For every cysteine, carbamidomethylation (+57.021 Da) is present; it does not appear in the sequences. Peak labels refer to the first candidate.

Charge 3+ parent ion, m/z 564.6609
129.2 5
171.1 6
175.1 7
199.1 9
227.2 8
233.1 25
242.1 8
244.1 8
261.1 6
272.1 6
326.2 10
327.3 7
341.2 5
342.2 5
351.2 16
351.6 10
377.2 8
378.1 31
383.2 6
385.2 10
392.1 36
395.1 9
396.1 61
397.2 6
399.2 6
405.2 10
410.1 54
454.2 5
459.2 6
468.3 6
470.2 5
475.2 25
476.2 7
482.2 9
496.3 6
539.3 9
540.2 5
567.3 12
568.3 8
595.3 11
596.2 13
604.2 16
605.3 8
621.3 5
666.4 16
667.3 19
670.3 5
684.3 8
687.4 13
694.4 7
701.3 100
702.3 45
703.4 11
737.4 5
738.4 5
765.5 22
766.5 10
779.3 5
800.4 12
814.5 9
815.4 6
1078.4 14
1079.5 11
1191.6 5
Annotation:
175.1	y1
475.2	y4
604.2	y5
701.3	y6
351.2	y6(2+)
814.5	y7
199.1	b4(2+)
454.2	b5
567.3	b6
666.4	b7
765.5	b8
383.2	b8(2+)
496.3	b10(2+)
272.1	y2-NH3
684.3	y6-NH3
539.3	a6
476.2	y4 M+1
605.3	y5 M+1
766.5	b8 M+1
815.4	y7 M+1
Possible sequences: {"APIDGLVVILPESVNR": "99%"}
Formula: C76H130N20O23; Cleavages seen: 10 of 15; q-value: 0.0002; Source protein: Cyanophycin synthetase (Tery_1965, Q113V7); Position in protein: 853-868; Taxon: Trichodesmium erythraeum; Precursor neutral mass: 1690.961 Da

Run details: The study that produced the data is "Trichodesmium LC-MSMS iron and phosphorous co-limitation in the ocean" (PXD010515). The sample was sourced from Trichodesmium erythraeum IMS101. Recorded for this sample: strain: IMS101. Protease: trypsin. MS used: Orbitrap Fusion. The fragment scans are low resolution (about ±0.5 m/z).